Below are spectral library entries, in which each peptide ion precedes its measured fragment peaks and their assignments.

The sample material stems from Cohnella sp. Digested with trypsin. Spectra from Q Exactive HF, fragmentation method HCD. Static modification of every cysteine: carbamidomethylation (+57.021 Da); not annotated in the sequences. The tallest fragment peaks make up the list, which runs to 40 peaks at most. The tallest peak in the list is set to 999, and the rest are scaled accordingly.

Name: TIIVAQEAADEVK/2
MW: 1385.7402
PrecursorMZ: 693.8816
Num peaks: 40
101.072 48 imm(Q)
102.055 59 imm(E)
110.072 50
120.081 130
129.103 76 y1-H2O
136.076 78
147.113 51 y1
175.119 78
178.054 83
185.165 72
187.145 249 a2
195.113 67
201.124 173
210.026 153
213.160 50
215.139 321 b2
229.119 506
237.124 179
247.145 108
259.092 55
303.519 46
328.223 146 b3
340.152 48
358.161 999
376.190 48
429.237 189
457.231 312
505.231 106
576.305 55
604.301 53
632.327 66 y6
675.324 49
676.354 49
684.841 65
685.333 49
761.373 52 y7
889.429 60 y8
960.464 215 y9
1059.533 145 y10
1172.618 105 y11
Probability correct: 99%

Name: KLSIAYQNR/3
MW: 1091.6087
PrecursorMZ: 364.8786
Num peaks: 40
101.071 61 imm(Q)
110.072 73
112.088 57 imm(R-NH3)
120.081 320
129.103 321
130.087 135
136.076 999 imm(Y)
147.113 252
155.118 71
157.134 74
158.093 60 y1-NH3
175.120 269 y1
185.165 98
207.113 200 internal-AY-CO
215.139 176
232.141 148
235.109 61 internal-AY
243.134 103
246.157 84
289.163 205 y2
303.517 100
347.170 59
356.735 227
359.239 128
400.197 159 y3-NH3
414.309 60 a4
417.221 372 y3
434.191 65
442.303 166 b4
458.310 75
487.299 325
488.311 60
494.236 156
513.340 140 b5
517.279 58
563.260 60 y4-NH3
580.284 262 y4
581.279 92
601.392 121
616.344 110
Probability correct: 99%

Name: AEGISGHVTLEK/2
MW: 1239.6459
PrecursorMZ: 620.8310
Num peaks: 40
102.055 158 imm(E)
129.103 383 y1-H2O
130.086 160 y1-NH3
136.076 208
143.118 157
147.113 335 y1
155.081 123
171.149 999
173.092 322 a2
175.119 157
199.144 645
201.087 308 b2
201.123 116
217.483 158
229.119 139
258.109 321 b3
258.145 145 y2-H2O
300.154 130 internal-EGI
303.536 119
328.186 190
343.197 237
399.226 134
520.790 373 y10++
550.262 132
585.314 166 y11++
611.814 156
664.364 237
678.318 185
758.412 165
759.417 174
783.434 177 y7
841.385 215
846.448 205
848.417 182
870.468 587 y8
912.418 179
977.465 360
1040.575 288 y10
1041.447 330
1042.467 252
Probability correct: 99%

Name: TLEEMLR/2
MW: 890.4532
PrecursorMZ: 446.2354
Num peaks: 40
101.071 33
120.081 48
129.103 33
131.118 92
173.129 69
175.119 115 y1
185.166 66
187.144 434 a2
207.113 103
215.139 93 b2
225.123 38
242.151 82
255.145 132
272.172 141
385.256 61
419.242 33 y3
472.288 440
499.810 52
527.332 35
540.337 60
548.286 72 y4
549.344 759
554.342 32
571.356 129
595.855 64
604.367 152
604.860 283
613.373 999
656.345 39
659.318 31 y5-H2O
667.424 70
672.404 84
677.328 333 y5
680.327 51
724.441 30
740.479 36
743.446 36
750.462 102
768.474 125
842.517 36
Probability correct: 95%